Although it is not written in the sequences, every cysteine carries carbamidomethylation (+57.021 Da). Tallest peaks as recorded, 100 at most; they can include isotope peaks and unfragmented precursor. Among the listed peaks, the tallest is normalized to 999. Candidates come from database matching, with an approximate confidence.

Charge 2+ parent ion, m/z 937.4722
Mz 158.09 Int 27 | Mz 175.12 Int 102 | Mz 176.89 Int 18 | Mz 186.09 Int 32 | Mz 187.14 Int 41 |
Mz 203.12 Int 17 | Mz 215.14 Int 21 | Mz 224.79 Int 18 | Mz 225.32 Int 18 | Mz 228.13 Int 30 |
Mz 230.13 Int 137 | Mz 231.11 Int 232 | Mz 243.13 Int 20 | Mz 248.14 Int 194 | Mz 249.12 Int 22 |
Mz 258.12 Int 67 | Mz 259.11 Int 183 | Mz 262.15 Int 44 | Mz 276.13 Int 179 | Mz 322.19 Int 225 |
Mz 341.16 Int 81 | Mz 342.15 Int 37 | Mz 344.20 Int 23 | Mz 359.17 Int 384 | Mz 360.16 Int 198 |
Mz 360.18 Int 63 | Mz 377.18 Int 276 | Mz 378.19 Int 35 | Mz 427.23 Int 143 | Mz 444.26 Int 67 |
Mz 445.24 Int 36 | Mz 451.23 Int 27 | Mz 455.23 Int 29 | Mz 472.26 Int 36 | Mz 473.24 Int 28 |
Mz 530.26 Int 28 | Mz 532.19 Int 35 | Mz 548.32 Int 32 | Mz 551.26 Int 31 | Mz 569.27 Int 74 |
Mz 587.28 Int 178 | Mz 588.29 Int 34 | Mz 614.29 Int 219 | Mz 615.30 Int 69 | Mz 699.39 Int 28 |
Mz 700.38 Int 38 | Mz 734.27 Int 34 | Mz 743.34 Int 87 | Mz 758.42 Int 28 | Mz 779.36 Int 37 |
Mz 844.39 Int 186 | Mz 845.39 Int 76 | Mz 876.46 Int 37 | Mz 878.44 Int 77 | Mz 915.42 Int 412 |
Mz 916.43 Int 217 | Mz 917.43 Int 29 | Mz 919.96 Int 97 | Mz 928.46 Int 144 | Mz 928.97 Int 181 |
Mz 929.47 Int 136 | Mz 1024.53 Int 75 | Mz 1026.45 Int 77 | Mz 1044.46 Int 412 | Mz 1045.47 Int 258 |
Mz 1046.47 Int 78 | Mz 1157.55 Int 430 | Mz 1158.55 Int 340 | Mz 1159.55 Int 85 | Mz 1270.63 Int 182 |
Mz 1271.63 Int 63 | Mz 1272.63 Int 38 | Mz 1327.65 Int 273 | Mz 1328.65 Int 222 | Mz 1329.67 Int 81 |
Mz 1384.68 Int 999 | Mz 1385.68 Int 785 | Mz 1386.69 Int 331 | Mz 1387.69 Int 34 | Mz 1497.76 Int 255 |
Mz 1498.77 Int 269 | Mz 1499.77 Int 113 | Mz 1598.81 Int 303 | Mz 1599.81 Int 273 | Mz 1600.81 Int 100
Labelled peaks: 158.09 = y1-NH3, 175.12 = y1, 187.14 = int. TI-CO, 215.14 = int. TI, 228.13 = int. IGG, 231.11 = int. FT-H2O, 243.13 = int. LE, 248.14 = a2, 249.12 = int. FT, 258.12 = b2-H2O, 259.11 = b2-NH3, 276.13 = b2, 322.19 = y2, 359.17 = b3-H2O, 360.16 = b3-NH3, 360.18 = b3-H2O iso1, 377.18 = b3, 378.19 = b3 iso1, 451.23 = y3, 472.26 = b4-H2O, 473.24 = b4-NH3, 530.26 = b5-NH3, 587.28 = b6-NH3, 588.29 = b6-NH3 iso1, 614.29 = y4, 615.30 = y4 iso1, 699.39 = b7-H2O, 743.34 = y5, 844.39 = y6, 845.39 = y6 iso1, 915.42 = y7, 916.43 = y7 iso1, 917.43 = y7 iso2, 928.46 = precursor-H2O 2+, 928.97 = precursor-NH3 2+, 929.47 = precursor-NH3 2+ iso1, 1026.45 = y8-H2O, 1044.46 = y8, 1045.47 = y8 iso1, 1046.47 = y8 iso2, 1157.55 = y9, 1158.55 = y9 iso1, 1159.55 = y9 iso2, 1270.63 = y10, 1271.63 = y10 iso1, 1272.63 = y10 iso2, 1327.65 = y11, 1328.65 = y11 iso1, 1384.68 = y12, 1385.68 = y12 iso1, 1386.69 = y12 iso2, 1387.69 = y12 iso3, 1497.76 = y13, 1498.77 = y13 iso1, 1499.77 = y13 iso2, 1598.81 = y14, 1599.81 = y14 iso1, 1600.81 = y14 iso2
Top hit: QFTIGGLLEATEYEFR (confidence 99%)
PTMs: none; Calculated mass: 1872.9258 Da; Intensity explained: 88%; Bond coverage: 14 of 15; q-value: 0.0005; From protein: Titin (Ttn, A2ASS6); Taxon: Mus musculus; Measured neutral mass: 1872.930 Da; Order taken from the database: Q1-F2

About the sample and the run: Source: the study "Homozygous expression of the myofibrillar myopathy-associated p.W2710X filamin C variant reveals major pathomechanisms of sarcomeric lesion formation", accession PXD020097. Organism(s): Mus musculus. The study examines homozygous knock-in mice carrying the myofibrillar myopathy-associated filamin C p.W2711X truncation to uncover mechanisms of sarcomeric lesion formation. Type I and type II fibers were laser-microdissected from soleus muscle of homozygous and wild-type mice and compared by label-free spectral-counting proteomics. Sample conditions: material: soleus muscle fiber sarcoplasm, laser-microdissected; extract: tryptic digest. The enzyme used for digestion was trypsin. The peptides were measured on Q Exactive.